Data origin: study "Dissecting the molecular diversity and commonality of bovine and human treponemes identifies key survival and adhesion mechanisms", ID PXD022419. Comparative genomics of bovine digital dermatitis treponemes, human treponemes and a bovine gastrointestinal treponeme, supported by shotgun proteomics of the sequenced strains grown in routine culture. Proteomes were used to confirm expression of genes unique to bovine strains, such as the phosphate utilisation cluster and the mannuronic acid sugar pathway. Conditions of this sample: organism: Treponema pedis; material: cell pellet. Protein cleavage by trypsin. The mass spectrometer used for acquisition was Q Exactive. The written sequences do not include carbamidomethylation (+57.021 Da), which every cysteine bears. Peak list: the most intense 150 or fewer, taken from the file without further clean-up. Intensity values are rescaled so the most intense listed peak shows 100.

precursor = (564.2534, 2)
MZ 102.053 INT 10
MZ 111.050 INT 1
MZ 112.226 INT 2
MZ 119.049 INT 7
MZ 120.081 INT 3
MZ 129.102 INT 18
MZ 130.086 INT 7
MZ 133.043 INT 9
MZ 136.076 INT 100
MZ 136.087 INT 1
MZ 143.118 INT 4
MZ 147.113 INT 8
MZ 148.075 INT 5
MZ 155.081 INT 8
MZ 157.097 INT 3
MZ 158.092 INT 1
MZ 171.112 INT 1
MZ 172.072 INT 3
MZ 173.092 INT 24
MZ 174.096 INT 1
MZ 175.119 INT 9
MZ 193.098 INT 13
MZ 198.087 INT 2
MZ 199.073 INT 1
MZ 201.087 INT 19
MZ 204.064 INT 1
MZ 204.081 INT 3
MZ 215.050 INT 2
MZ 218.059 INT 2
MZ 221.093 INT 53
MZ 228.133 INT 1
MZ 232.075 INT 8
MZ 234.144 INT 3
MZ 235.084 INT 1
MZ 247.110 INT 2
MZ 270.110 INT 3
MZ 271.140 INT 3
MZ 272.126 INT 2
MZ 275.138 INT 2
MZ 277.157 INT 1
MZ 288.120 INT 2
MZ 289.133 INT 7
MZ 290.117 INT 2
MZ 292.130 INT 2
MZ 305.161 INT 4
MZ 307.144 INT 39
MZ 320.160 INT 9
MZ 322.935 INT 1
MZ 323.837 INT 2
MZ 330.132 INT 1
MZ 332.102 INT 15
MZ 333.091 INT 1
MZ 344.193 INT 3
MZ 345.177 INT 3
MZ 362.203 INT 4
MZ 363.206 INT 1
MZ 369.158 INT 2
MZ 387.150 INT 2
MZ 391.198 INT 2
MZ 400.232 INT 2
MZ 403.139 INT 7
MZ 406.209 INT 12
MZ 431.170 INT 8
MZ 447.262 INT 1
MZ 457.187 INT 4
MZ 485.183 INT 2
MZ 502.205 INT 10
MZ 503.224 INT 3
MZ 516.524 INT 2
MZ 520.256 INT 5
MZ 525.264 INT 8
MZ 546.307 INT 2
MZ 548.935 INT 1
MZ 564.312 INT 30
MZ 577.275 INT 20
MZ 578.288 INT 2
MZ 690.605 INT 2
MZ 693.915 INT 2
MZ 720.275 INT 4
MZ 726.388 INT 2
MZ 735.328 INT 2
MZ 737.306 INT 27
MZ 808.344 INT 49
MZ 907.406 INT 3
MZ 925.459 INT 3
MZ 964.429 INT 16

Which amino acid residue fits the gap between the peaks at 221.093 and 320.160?
The difference is 99.067, which corresponds to valine (V), residue mass 99.068.

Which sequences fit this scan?
- YGVACGNVCK - secure

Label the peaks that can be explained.
129.102	y1-H2O
130.086	y1-NH3
133.043	imm(C(cam))
136.076	imm(Y)
143.118	internal VA-CO
147.113	y1
157.097	internal GV
171.112	internal VA
172.072	internal GN
193.098	a2
204.081	internal AC-CO
218.059	internal CG
221.093	b2
228.133	internal GVA
232.075	internal AC
271.140	internal GNV
289.133	y2-H2O
290.117	y2-NH3
307.144	y2
320.160	b3
332.102	internal CGN
363.206	a4
369.158	y6^2
391.198	b4
403.139	internal ACGN
406.209	y3
431.170	internal CGNV
503.224	y4-NH3
520.256	y4
577.275	y5
720.275	y6-NH3
737.306	y6
808.344	y7
907.406	y8
964.429	y9

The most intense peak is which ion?
The ion observed at m/z 136.076 is imm(Y). It represents the immonium ion of tyrosine.